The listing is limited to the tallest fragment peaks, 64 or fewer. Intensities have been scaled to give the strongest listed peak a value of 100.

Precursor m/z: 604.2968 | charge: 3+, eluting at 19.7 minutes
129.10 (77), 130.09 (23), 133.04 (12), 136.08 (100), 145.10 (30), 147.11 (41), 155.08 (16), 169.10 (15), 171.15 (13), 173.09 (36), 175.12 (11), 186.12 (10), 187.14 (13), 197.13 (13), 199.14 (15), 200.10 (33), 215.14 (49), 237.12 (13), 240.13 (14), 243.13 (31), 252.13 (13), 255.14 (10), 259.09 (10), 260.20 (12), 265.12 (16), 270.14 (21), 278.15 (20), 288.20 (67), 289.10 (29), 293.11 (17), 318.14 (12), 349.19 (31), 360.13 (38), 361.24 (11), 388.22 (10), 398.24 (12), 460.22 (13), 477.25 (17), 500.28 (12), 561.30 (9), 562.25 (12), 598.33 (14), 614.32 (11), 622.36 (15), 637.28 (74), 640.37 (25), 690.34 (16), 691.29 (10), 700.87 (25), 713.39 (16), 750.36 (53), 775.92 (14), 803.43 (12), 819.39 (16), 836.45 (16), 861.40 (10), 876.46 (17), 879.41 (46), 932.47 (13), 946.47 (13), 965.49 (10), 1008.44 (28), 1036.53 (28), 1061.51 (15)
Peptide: LEKPATYEEIC[+57.0215]QAMK
ID confidence: secure
Formula: C78H127N19O26S2 | Monoisotopic mass: 1809.8641 Da | Share of listed intensity explained: 71% | Protein match: Glyceraldehyde-3-phosphate dehydrogenase (gapA, L7VQV2) | Protein positions: 248-262 | Species: Thermoclostridium stercorarium | Neutral mass: 1809.869 Da
Labelled peaks:
129.10 y1-H2O
130.09 y1-NH3
133.04 imm. C(cam)
136.08 imm. Y
145.10 AT-CO internal
147.11 y1
155.08 AT-H2O internal
169.10 PA internal
173.09 AT internal
200.10 QA internal
215.14 a2
237.12 TY-CO internal
243.13 b2
252.13 PAT-H2O internal
259.09 EE internal
265.12 TY internal
270.14 PAT internal
278.15 y2
289.10 C[+57.0215]Q internal
293.11 YE internal
349.19 y3
360.13 C[+57.0215]QA internal
398.24 KPAT internal
460.22 y4-NH3
477.25 y4
562.25 PATYE internal
622.36 b6-H2O
637.28 y5
640.37 b6
691.29 PATYEE internal
750.36 y6
803.43 b7
861.40 y7-H2O
879.41 y7
932.47 b8
1008.44 y8
1061.51 b9

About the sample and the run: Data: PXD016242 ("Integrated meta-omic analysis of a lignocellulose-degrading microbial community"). Recorded for this sample: organism: SEM1b microbial consortium (Ruminiclostridium thermocellum, Coprothermobacter proteolyticus, Methanothermobacter thermautotrophicus and others); material: cells from culture; medium: spruce cellulose medium; time: 13 h. Proteins were proteolysed with trypsin. Peptides were fragmented with HCD and the spectra were recorded on Q Exactive.